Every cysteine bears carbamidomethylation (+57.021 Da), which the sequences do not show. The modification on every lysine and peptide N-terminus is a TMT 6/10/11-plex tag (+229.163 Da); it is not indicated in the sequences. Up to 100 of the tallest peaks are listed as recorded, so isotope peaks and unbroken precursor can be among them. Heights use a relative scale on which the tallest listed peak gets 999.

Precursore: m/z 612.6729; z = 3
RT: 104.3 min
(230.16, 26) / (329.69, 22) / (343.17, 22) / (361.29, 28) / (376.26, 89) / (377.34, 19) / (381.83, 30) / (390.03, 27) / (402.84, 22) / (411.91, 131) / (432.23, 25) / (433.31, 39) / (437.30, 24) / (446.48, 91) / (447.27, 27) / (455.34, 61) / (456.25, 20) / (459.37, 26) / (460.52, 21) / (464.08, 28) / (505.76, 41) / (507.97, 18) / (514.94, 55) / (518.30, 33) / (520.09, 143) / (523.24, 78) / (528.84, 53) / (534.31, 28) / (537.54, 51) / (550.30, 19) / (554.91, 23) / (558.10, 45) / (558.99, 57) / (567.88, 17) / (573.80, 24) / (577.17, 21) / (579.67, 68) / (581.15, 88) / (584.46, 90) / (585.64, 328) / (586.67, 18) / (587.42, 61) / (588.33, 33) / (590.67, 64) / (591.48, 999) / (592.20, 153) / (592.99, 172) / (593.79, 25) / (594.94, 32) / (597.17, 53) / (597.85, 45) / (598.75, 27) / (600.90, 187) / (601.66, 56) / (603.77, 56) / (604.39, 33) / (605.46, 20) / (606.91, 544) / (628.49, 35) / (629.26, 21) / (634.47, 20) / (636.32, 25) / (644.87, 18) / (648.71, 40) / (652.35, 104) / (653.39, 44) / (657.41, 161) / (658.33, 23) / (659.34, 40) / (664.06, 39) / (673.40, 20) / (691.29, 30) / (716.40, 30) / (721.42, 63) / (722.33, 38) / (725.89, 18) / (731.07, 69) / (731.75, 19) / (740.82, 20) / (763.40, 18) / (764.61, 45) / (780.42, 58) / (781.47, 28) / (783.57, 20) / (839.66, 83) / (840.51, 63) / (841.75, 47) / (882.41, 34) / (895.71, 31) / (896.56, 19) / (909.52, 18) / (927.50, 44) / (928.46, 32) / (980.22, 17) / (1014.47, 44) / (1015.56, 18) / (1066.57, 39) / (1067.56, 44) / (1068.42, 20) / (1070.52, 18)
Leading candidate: IIQHTSFQEM(ox)K
Conf.: high
Precursor error: -2.6 ppm; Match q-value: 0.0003; Precursor neutral mass: 1834.997 Da; Residues the ladder does not order: I2-Q3
Matched peaks: {"606.91": "precursor-18(3+)", "592.99": "b8(2+)", "657.41": "b9(2+)", "520.09": "b7-18(2+)", "411.91": "b5(2+)", "652.35": "y3", "446.48": "b6-18(2+)", "584.46": "b3", "376.26": "y1", "523.24": "y2", "721.42": "b4", "780.42": "y4", "528.84": "b7(2+)", "1014.47": "y6", "927.50": "y5", "653.39": "y3 13C", "722.33": "b4 13C", "928.46": "y5 13C", "781.47": "y4 13C", "343.17": "b1", "377.34": "y1 13C", "909.52": "b6", "1015.56": "y6 13C"}

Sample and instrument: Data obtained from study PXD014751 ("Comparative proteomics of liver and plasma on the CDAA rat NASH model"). Species sampled: Rattus norvegicus. Sample conditions: strain: Han Wistar (RjHan:WI); time: 12 weeks on diet; diet: CDAA and CSAA animals mixed in one TMT plex. Protein digestion was performed with trypsin. Which instrument and fragmentation? Orbitrap Fusion Lumos and CID. Expect fragment mass errors of up to 0.5 m/z.